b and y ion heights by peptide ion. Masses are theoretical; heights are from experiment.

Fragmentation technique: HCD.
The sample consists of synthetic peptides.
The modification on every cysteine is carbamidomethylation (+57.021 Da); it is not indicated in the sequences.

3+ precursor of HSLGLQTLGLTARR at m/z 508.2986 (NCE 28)
175.119	1	y1
201.632	1	y3^2+
225.098	4	b2
252.156	1	y4^2+
308.698	1	y5^2+
318.677	1	b6^2+
337.209	1	y6^2+
338.182	1	b3
369.201	1	b7^2+
393.751	1	y7^2+
395.204	1	b4
402.257	1	y3
425.743	1	b8^2+
444.275	1	y8^2+
454.253	1	b9^2+
503.305	1	y4
508.304	100	y9^2+
564.846	1	y10^2+
593.357	4	y11^2+
616.389	1	y5
636.346	1	b6
649.899	10	y12^2+
673.410	1	y6
674.888	1	b13^2+
693.415	16	y13^2+
737.394	1	b7
786.494	1	y7
887.542	1	y8
907.500	1	b9

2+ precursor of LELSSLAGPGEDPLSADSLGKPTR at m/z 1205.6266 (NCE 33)
175.119	7	y1
243.134	32	b2
356.218	14	b3
373.219	40	y3
443.250	5	b4
501.314	6	y4
530.282	10	b5
558.336	16	y5
621.346	6	y12^2+
643.366	5	b6
671.420	5	y6
714.403	3	b7
758.452	43	y7
771.425	2	b8
820.418	11	y16^2+
848.929	14	y17^2+
873.479	9	y8
884.447	9	y18^2+
944.516	10	y9
984.505	3	y20^2+
1028.021	3	y21^2+
1031.548	15	y10
1084.563	2	y22^2+
1144.632	4	y11
1169.568	2	b12
1241.685	100	y12
1356.712	14	y13
1485.754	3	y14
1542.776	5	y15
1639.829	28	y16
1696.850	31	y17
1767.887	14	y18

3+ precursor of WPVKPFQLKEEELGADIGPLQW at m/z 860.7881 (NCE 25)
205.097	35	y1
284.139	6	b2
333.156	40	y2
383.208	14	b3
446.240	2	y3
511.303	14	b4
543.293	19	y4
562.834	1	b9^2+
600.314	31	y5
627.356	2	b10^2+
691.877	6	b11^2+
713.398	10	y6
755.424	3	b6
756.398	11	b12^2+
812.940	18	b13^2+
828.425	3	y7
841.451	11	b14^2+
849.441	3	y15^2+
876.970	16	b15^2+
883.482	5	b7
899.462	2	y8
934.483	63	b16^2+
956.484	3	y9
991.025	54	b17^2+
996.567	8	b8
1019.536	100	b18^2+
1068.062	7	b19^2+
1069.568	4	y10
1124.604	39	b20^2+
1188.634	28	b21^2+
1197.639	1	y21^2+
1198.610	1	y11
1253.704	2	b10
1382.747	1	b11
1511.789	1	b12
1624.873	1	b13
1752.932	1	b15
1867.959	1	b16

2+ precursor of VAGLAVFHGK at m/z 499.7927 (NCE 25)
147.113	2	y1
171.113	49	b2
204.134	10	y2
228.134	32	b3
329.687	4	y6^2+
341.218	13	b4
386.229	5	y7^2+
412.255	12	b5
414.740	57	y8^2+
450.259	54	y9^2+
488.262	22	y4
511.324	5	b6
587.330	34	y5
658.367	88	y6
771.451	11	y7
795.451	5	b8
828.473	100	y8
852.473	1	b9
899.510	32	y9

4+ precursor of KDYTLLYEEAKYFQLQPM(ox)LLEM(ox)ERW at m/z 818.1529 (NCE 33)
205.097	30	y1
244.129	16	b2
319.142	2	y4^2+
361.198	13	y2
407.193	9	b3
440.205	7	y6^2+
449.239	4	b7^2+
490.241	13	y3
496.747	3	y7^2+
508.240	7	b4
513.761	2	b8^2+
570.265	3	y8^2+
578.282	6	b9^2+
618.791	100	y9^2+
621.324	36	b5
637.276	19	y4
734.408	52	b6
759.380	12	b12^2+
766.319	45	y5
832.914	17	b13^2+
879.403	39	y6
896.943	24	b14^2+
897.472	42	b7
953.485	11	b15^2+
992.487	30	y7
1017.515	13	b16^2+
1026.514	13	b8
1139.522	9	y8
1139.559	9	b18^2+
1155.557	11	b9
1226.594	11	b10
1236.575	26	y9

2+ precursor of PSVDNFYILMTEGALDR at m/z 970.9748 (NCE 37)
175.119	100	y1
185.092	64	b2
284.160	10	b3
399.187	65	b4
513.230	9	b5
531.289	67	y5
761.379	28	y7
892.419	67	y8
1005.503	99	y9
1118.587	83	y10
1281.651	95	y11
1428.719	32	y12
1542.762	22	y13
1657.789	25	y14

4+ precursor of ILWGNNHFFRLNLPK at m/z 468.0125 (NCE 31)
147.113	24	y1
227.175	27	b2
244.166	63	y2
357.250	3	y3
486.265	21	y12^3+
517.811	11	y8^2+
548.292	31	y13^3+
585.986	3	y14^3+
586.340	15	y9^2+
643.362	15	y10^2+
728.894	100	y12^2+
756.897	3	b12^2+
813.439	3	b13^2+
821.934	22	y13^2+
887.546	4	y7
1034.615	7	y8

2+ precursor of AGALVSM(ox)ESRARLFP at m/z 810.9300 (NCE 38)
116.071	32	y1
129.066	15	b2
200.103	100	b3
263.139	16	y2
313.187	72	b4
412.255	16	b5
423.751	30	y7^2+
488.272	10	y8^2+
499.287	4	b6
532.324	6	y4
603.361	13	y5
623.322	12	b12^2+
711.382	3	y12^2+
846.494	9	y7
975.537	3	y8
1209.604	3	y10

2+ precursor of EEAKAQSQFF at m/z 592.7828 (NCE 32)
166.086	94	y1
259.092	17	b2
313.155	100	y2
330.130	5	b3
436.709	2	b8^2+
441.213	4	y3
458.225	6	b4
510.243	3	b9^2+
529.262	13	b5
656.304	4	y5
657.320	17	b6
727.341	9	y6
744.352	16	b7
872.411	31	b8
926.473	13	y8
1019.479	6	b9

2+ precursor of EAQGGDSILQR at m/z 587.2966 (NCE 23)
175.119	16	y1
201.087	5	b2
303.178	25	y2
329.146	14	b3
386.167	3	b4
416.262	39	y3
423.227	1	y8^2+
443.188	1	b5
487.257	60	y9^2+
522.775	8	y10^2+
529.346	11	y4
558.215	2	b6
616.378	24	y5
645.247	1	b7
731.405	18	y6
758.332	2	b8
788.426	29	y7
845.448	100	y8
871.416	2	b9
973.506	11	y9
999.474	2	b10
1044.543	1	y10

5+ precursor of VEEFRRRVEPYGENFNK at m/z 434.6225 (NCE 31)
131.081	2	y2^2+
147.113	37	y1
204.616	6	y3^2+
229.118	5	b2
261.156	32	y2
325.182	5	b7^3+
358.205	7	b8^3+
401.219	62	b9^3+
408.224	20	y3
409.219	5	b6^2+
433.570	57	b10^3+
487.270	4	b7^2+
487.925	40	b11^3+
506.932	100	b12^3+
522.267	10	y4
536.804	2	b8^2+
549.946	51	b13^3+
555.625	5	y13^3+
587.960	16	b14^3+
601.325	14	b9^2+
649.852	9	b10^2+
731.383	4	b11^2+
759.894	13	b12^2+
824.416	6	b13^2+